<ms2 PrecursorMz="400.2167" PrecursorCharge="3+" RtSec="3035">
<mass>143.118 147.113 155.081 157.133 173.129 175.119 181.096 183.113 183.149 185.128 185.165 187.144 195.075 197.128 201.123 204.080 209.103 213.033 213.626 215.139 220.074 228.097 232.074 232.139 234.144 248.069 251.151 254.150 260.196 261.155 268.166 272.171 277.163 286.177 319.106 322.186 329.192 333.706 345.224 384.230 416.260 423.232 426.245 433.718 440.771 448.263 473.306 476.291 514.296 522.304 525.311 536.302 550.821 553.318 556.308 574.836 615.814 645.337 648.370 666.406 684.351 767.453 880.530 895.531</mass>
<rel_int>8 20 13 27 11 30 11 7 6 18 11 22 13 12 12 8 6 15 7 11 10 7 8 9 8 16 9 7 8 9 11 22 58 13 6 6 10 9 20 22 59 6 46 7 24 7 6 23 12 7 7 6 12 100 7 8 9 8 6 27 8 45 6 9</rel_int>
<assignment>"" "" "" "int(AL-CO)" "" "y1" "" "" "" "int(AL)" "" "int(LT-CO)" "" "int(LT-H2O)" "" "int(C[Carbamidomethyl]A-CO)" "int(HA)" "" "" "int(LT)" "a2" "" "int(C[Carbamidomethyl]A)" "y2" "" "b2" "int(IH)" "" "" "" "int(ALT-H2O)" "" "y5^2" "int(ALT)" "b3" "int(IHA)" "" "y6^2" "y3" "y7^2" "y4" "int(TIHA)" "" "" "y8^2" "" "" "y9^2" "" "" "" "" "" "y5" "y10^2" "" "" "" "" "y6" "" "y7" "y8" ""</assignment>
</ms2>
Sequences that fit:
- SC[Carbamidomethyl]ALTIHAIGR | confident, 99%
Modifications: carbamidomethylation on C2
Calculated mass: 1197.6288 Da
Intensity explained: 63%
Bonds covered: 10 of 10
Protein: Proteasome adapter and scaffold protein ECM29 (ECPAS, Q5VYK3)
Stretches of unproven order: none

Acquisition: Taxon: Homo sapiens. Experimental condition: strain: NB4; material: cells; medium: RPMI-1640; method: label-free nanoLC-MS/MS, Q Exactive, Top10 HCD. The experiment used HCD for fragmentation.